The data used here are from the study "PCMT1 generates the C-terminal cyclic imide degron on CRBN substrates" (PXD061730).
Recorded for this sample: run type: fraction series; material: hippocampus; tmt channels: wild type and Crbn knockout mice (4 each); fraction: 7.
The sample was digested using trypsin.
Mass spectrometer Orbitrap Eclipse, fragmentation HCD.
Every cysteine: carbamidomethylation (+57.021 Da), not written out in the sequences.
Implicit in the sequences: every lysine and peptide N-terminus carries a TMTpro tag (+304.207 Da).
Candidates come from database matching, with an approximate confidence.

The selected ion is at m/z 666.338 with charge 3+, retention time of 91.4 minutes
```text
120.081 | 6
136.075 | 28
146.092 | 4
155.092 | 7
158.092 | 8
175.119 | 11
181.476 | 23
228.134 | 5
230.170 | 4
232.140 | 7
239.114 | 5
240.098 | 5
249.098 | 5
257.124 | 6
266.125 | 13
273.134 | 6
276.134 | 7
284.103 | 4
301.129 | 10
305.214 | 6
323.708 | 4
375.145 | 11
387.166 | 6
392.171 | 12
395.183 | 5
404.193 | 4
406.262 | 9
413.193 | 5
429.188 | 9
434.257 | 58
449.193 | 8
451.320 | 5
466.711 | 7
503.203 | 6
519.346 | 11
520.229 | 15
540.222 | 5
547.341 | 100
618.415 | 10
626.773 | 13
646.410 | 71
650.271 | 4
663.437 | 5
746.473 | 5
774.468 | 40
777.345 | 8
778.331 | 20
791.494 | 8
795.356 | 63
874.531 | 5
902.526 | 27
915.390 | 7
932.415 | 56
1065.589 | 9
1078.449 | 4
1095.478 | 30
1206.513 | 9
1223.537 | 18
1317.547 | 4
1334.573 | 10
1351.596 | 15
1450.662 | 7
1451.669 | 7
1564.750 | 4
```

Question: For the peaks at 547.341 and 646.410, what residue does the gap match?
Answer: They sit 99.069 apart, and that matches valine (V) (residue mass 99.068).

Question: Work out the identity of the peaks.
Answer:
y1: 175.119
y2: 232.140
y3: 392.171
y4: 520.229
y6: 795.356
y7: 932.415
y7(2+): 466.711
y8: 1095.478
y9: 1223.537
y10: 1351.596
y11: 1450.662
b1: 434.257
b2: 547.341
b3: 646.410
b4: 774.468
b5: 902.526
b6: 1065.589
y1-NH3: 158.092
y3-NH3: 375.145
y4-NH3: 503.203
y5-NH3: 650.271
y6-NH3: 778.331
y7-NH3: 915.390
y8-NH3: 1078.449
y9-NH3: 1206.513
y10-NH3: 1334.573
a1: 406.262
a2: 519.346
a3: 618.415
a4: 746.473
a5: 874.531
internal VQ: 228.134
internal QQ: 257.124
internal HQ: 266.125
internal YH-CO: 273.134
internal QF: 276.134
internal YH: 301.129
internal QFQ: 404.193
internal HQF: 413.193
internal QYH: 429.188
Imm-F: 120.081
Imm-Y: 136.075
intact tag: 305.214
y11 13C: 1451.669

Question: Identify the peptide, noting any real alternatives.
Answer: ELVQQYHQFQCGR (99%)